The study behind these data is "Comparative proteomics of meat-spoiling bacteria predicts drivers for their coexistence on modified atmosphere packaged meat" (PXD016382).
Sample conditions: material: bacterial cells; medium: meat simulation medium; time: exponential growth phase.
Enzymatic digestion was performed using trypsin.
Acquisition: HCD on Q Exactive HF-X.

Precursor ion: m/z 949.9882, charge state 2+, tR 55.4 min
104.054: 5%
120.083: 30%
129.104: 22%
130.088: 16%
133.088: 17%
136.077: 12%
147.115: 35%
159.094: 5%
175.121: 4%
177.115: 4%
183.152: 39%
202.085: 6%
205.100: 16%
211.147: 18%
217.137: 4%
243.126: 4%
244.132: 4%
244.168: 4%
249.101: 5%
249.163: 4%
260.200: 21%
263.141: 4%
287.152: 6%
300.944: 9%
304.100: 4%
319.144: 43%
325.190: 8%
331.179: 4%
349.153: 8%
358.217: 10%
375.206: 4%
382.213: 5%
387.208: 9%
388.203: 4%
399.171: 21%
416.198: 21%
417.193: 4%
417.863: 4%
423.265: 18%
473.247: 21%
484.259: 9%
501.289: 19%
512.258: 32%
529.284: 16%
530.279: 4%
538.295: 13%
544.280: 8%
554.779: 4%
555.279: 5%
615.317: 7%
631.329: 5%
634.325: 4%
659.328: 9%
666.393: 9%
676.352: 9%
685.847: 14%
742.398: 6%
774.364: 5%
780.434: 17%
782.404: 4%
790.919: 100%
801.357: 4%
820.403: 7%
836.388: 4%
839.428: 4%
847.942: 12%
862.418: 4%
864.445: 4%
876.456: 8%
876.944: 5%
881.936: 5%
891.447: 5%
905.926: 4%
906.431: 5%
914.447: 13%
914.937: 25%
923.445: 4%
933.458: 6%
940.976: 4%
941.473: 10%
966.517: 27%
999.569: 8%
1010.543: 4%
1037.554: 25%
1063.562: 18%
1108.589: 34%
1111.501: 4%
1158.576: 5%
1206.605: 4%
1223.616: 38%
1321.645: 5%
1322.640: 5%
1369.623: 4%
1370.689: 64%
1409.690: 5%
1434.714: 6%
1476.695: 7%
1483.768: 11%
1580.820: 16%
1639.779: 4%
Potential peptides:
* FGNPIFDAAWNKDYIK [0.99]
Mods: none
Chemical formula: C91H127N21O24
Theoretical neutral mass: 1897.9363 Da
Precursor mass error: +13.5 ppm
Matched intensity: 76%
Backbone bonds with an ion: 15 of 15
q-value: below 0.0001
Observed mass: 1897.962 Da
Order taken from the database: none
Ion assignments:
147.115  y1+
260.200  y2+
423.265  y3+
538.295  y4+
666.393  y5+
780.434  y6+
966.517  y7+
1037.554  y8+
1108.589  y9+
1223.616  y10+
1370.689  y11+
685.847  y11++
1483.768  y12+
742.398  y12++
1580.820  y13+
790.919  y13++
847.942  y14++
876.456  y15++
205.100  b2+
319.144  b3+
416.198  b4+
529.284  b5+
676.352  b6+
862.418  b8+
933.458  b9+
1476.695  b13+
1639.779  b14+
129.104  y1-H2O+
130.088  y1-NH3+
1206.605  y10-NH3+
782.404  y13-NH3++
839.428  y14-NH3++
399.171  b4-NH3+
512.258  b5-NH3+
659.328  b6-NH3+
774.364  b7-NH3+
388.203  a4+
501.289  a5+
940.976  prec-H2O++
941.473  prec-NH3++
183.152  internal-PI-CO
211.147  internal-PI
244.132  internal-KD
325.190  internal-NPI
358.217  internal-PIF
382.213  internal-GNPI
473.247  internal-PIFD
544.280  internal-PIFDA
615.317  internal-PIFDAA
120.083  imm F
136.077  imm Y
159.094  imm W